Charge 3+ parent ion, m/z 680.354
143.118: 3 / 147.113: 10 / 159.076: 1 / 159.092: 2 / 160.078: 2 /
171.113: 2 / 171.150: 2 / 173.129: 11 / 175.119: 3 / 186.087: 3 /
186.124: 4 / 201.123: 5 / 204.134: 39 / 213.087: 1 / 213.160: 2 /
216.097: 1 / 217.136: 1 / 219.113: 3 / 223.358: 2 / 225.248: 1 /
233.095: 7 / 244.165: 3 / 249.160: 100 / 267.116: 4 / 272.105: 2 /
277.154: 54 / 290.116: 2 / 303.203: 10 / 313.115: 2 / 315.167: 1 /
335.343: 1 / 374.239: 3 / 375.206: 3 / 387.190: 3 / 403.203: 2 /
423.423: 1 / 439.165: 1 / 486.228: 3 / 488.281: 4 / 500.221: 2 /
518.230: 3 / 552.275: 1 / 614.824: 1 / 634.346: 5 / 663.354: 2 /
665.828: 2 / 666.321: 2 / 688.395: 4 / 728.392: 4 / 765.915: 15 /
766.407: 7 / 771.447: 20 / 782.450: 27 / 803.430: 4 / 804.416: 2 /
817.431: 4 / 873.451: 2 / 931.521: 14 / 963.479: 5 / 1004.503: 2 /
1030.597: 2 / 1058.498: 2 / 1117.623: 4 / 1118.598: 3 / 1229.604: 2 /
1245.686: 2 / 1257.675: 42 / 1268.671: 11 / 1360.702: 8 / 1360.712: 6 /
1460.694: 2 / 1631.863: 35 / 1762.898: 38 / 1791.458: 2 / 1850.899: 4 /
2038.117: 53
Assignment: IYMTGIDQSVKDTVNAVGK - 0.99
Elemental formula: C88H147N23O30S
Explained intensity: 63%
Cleavages seen: 16 of 18
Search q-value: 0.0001
Protein's organism: Nitrososphaera viennensis
Residues the ladder does not order: G5-I6, T13-V14
Assigned peaks: internal GI-CO 143.118, y1 147.113, internal TG 159.076, internal GI 171.113, internal TV-CO 173.129, internal NA 186.087, y2-H2O 186.124, internal TV 201.123, y2 204.134, internal QS 216.097, internal MT 233.095, a2 249.160, internal MTG-H2O 272.105, b2 277.154, internal MTG 290.116, y3 303.203, internal QSV 315.167, y4 374.239, internal TGID 387.190, internal MTGI 403.203, y5 488.281, y12-NH3^2+ 614.824, y7 688.395, y14-H2O^2+ 728.392, y15^2+ 765.915, y8 803.430, y17-NH3^2+ 873.451, y9 931.521, y18^2+ 963.479, y10 1030.597, y11 1117.623, y12 1245.686, y13 1360.702, y16 1631.863, y17 1762.898

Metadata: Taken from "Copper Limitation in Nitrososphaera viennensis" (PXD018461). The sample was prepared from Nitrososphaera viennensis EN76. The sample: strain: EN76; material: cells; treatment: copper limitation (TETA chelator); time: 13 days; extract: TRIzol protein extract. The peptides result from digestion with trypsin. Tandem mass spectra were obtained on Q Exactive Plus. Fragment peaks have been charge-reduced to 1+ wherever their charge could be determined.